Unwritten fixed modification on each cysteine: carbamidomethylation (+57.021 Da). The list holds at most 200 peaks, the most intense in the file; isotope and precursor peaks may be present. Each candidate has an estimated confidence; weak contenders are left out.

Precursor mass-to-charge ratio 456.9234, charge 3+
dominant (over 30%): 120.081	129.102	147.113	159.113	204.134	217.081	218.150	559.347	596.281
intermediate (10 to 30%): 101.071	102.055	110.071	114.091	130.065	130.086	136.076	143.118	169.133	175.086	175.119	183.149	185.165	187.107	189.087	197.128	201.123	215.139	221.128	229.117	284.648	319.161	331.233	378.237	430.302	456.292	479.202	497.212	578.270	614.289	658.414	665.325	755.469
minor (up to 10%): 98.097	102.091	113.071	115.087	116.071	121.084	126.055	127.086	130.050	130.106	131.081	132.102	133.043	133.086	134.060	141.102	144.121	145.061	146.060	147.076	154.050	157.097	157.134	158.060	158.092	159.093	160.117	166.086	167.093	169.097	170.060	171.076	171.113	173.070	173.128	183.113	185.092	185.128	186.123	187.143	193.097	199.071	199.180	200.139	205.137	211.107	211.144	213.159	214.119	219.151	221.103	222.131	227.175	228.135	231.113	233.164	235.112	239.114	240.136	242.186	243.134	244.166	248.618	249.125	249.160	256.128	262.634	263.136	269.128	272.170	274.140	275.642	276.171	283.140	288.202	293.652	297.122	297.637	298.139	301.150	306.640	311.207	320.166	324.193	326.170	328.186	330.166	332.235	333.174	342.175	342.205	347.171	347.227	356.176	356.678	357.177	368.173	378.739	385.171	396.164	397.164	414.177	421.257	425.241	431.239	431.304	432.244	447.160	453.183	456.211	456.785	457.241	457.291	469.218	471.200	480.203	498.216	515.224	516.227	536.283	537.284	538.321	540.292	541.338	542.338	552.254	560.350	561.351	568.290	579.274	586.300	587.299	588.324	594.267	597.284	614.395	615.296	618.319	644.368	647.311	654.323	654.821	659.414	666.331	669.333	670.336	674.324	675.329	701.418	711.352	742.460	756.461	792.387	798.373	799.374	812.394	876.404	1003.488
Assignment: EFHTVPVEVLAK
Estimated probability: 99%
Alternatives: none close
PTMs: none; Molecular formula: C64H101N15O18; Precursor mass error: +2.5 ppm; Intensity explained: 37%; Precursor neutral mass: 1367.748 Da; Stretches of unproven order: E1-H3
What each peak is:
- y1, 147.113
- y2, 218.150
- y3, 331.233
- y4, 430.302
- y5, 559.347
- y6, 658.414
- y7, 755.469
- y7++, 378.237
- b3, 414.177
- b4, 515.224
- b5, 614.289
- b6, 711.352
- b6++, 356.176
- y1-H2O, 129.102
- y1-NH3, 130.086
- y2-H2O, 200.139
- y2-NH3, 201.123
- y5-H2O, 541.338
- b3-H2O, 396.164
- b4-H2O, 497.212
- b5-H2O, 596.281
- b6-H2O++, 347.171
- a1, 102.055
- a2, 249.125
- a5, 586.300
- PVE internal, 326.170
- VEV internal, 328.186
- VPVE internal, 425.241
- PVEVL internal, 538.321
- immonium H, 110.071
- immonium F, 120.081
- immonium F isotope, 121.084
- y2 isotope, 219.151
- y3 isotope, 332.235
- b6++ isotope, 356.678
- b6++ 2nd isotope, 357.177
- y7++ isotope, 378.739
- b3-H2O isotope, 397.164
- y4 isotope, 431.304
- b4-H2O isotope, 498.216
- b4 isotope, 516.227
- y5-H2O isotope, 542.338
- y5 isotope, 560.350
- y5 2nd isotope, 561.351
- b5-H2O isotope, 597.284
- b5 isotope, 615.296
- y6 isotope, 659.414

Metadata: The digestion used trypsin. Fragment spectra were generated by HCD and measured on Q Exactive.